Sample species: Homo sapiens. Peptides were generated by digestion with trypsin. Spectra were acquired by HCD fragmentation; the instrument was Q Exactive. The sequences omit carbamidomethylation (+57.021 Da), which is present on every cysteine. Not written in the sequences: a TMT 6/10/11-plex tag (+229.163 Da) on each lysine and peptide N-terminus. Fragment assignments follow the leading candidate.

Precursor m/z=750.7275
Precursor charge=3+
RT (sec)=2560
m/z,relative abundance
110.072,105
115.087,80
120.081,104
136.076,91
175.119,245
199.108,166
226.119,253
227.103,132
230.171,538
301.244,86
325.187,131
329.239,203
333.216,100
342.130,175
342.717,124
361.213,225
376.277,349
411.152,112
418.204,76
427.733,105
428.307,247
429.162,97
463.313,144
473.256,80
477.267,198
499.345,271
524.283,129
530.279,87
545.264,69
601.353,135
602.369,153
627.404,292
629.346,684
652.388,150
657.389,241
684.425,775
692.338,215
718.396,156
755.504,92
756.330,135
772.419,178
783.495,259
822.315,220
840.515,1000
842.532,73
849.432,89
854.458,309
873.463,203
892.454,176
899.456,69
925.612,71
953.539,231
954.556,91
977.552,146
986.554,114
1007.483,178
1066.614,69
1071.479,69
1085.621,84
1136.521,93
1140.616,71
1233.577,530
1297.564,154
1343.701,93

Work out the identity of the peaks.
120.081 Imm-F
175.119 y1
230.171 cleaved tag
301.244 a1
329.239 b1
342.130 int PED
428.307 b2
429.162 int PEDS
499.345 b3
627.404 b4
684.425 b5
692.338 y6-CH4SO
755.504 a6
756.330 y6
783.495 b6
840.515 b7
892.454 y8-CH4SO
1007.483 y9-CH4SO
1071.479 y9
1136.521 y10-CH4SO
1233.577 y11-CH4SO
1297.564 y11

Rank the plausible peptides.
VVAQGVGIPEDSIFTM(+15.99)ADR (prob. 0.99)

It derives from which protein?
Protein AMBP (AMBP, P02760), residues 167 to 185.

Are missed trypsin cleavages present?
There are none.

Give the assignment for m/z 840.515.
The peak at m/z 840.515 is b7: the first 7 residues (VVAQGVG), charge 1+.

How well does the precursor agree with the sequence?
The calculated value is m/z 750.7261, and the resulting error is +1.9 ppm.